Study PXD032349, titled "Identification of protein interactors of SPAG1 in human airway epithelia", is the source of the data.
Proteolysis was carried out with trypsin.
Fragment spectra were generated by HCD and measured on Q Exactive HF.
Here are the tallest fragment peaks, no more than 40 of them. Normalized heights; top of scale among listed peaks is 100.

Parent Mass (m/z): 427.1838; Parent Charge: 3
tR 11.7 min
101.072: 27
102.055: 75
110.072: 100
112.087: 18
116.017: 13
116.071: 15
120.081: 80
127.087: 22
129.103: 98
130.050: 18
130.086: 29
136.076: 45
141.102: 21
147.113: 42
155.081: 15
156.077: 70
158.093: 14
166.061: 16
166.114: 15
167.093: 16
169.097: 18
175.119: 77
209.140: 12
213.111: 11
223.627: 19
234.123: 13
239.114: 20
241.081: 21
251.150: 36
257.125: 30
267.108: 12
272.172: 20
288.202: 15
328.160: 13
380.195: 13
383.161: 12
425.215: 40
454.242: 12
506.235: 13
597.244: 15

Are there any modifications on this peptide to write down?
Yes. Mods: carbamidomethylation on C5.

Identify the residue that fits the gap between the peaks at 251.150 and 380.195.
A difference of 129.045 is observed; it matches glutamate (E), residue mass 129.043.

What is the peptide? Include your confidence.
IHEGC(cam)EEPATH (prob. 99%)

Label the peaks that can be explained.
102.055 is imm(E), 110.072 is imm(H), 156.077 is y1, 213.111 is y4++, 239.114 is y2-H2O, 251.150 is b2, 257.125 is y2, 328.160 is y3, 380.195 is b3, 425.215 is y4, 597.244 is b5

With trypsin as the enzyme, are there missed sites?
None.

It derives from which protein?
Clathrin heavy chain 1 (CLTC, Q00610), residues 866 to 876.

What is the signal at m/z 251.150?
The peak at m/z 251.150 is b2: the first 2 residues (IH), charge 1+.

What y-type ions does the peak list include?
y1, y2, y3 and y4.